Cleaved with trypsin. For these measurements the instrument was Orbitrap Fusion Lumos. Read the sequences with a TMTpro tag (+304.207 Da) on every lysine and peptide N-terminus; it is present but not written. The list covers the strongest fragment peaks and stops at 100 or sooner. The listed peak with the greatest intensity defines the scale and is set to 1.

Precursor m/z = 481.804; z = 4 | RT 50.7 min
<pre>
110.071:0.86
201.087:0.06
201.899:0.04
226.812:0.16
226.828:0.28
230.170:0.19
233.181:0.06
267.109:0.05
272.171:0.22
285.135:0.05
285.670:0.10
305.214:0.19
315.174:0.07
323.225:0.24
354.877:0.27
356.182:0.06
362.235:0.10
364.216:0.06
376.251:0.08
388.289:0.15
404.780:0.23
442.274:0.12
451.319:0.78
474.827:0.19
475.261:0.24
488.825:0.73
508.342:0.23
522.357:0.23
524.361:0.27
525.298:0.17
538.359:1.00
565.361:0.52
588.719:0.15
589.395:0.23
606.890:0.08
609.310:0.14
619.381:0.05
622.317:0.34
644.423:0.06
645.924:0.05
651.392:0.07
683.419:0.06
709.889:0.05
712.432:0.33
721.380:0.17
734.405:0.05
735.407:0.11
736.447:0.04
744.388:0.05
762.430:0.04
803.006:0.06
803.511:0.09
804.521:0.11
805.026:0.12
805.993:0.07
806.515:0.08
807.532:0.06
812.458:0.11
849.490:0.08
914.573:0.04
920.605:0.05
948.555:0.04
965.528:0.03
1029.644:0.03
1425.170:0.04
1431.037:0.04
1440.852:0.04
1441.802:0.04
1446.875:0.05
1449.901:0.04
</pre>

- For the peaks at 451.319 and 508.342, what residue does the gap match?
  It works out to 57.023, which fits glycine (G) (residue mass 57.021).

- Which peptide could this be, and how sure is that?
  AKPAVHFGGK
Certainty: 99%
Runners-up: nothing close

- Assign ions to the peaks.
  451.319: y1, 508.342: y2, 565.361: y3, 712.432: y4, 849.490: y5, 948.555: y6, 376.251: b1, 404.780: b2^2+, 488.825: b4^2+, 538.359: b5^2+, 606.890: b6^2+, 285.135: internal-HF, 609.310: internal-PAVHFG, 110.071: imm H, 305.214: cleaved tag